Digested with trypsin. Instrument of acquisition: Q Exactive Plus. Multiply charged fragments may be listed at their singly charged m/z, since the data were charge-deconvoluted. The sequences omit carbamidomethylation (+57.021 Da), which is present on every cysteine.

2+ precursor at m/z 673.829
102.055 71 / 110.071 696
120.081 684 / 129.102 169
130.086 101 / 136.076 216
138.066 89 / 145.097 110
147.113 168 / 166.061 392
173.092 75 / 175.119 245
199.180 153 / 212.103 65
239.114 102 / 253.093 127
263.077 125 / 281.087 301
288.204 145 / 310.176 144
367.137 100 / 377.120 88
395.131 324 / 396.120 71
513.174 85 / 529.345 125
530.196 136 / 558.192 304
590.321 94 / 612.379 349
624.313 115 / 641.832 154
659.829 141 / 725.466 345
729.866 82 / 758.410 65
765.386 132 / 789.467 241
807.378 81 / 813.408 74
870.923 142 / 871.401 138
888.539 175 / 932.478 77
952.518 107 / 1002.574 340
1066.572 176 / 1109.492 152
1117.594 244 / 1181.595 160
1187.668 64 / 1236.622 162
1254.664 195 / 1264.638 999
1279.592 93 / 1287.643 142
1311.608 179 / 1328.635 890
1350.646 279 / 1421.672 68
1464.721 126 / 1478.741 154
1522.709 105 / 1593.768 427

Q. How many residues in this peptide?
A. A total of 10 residues.

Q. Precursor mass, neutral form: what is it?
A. 1345.643 Da, the result of (m/z minus 1.00728) times 2.

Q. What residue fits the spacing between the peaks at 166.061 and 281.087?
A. Gap 115.026: aspartate (D), residue mass 115.027.

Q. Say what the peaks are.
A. 175.12 y1 +R; 288.20 y2 +L; 529.35 y4 +QL; 789.47 y6 +LM(ox); 952.52 y7 +Y; 1066.57 y8 +N; 1181.60 y9 +D; 166.06 b1 +(fo)-H; 281.09 b2 +D; 395.13 b3 +N; 558.19 b4 +Y; 612.38 y5-CH4SO; 725.47 y6-CH4SO; 1002.57 y8-CH4SO; 1117.59 y9-CH4SO; 263.08 b2-H2O; 377.12 b3-H2O; 138.07 a1; 253.09 a2; 367.14 a3; 530.20 a4; 641.83 parent-CH4SO²⁺; 110.07 H immonium; 136.08 Y immonium

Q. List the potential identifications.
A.
1. (fo)-HDNYLM(ox)QLLR: high

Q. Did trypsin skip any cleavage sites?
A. Missed cleavages: none.

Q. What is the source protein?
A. Dipeptidyl-peptidase (SAMN05444388_103407, A0A1M5LBB3), residues 387 to 396.

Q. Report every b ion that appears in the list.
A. b1, b2, b3 and b4.

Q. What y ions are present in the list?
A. y1, y2, y4, y6, y7, y8 and y9.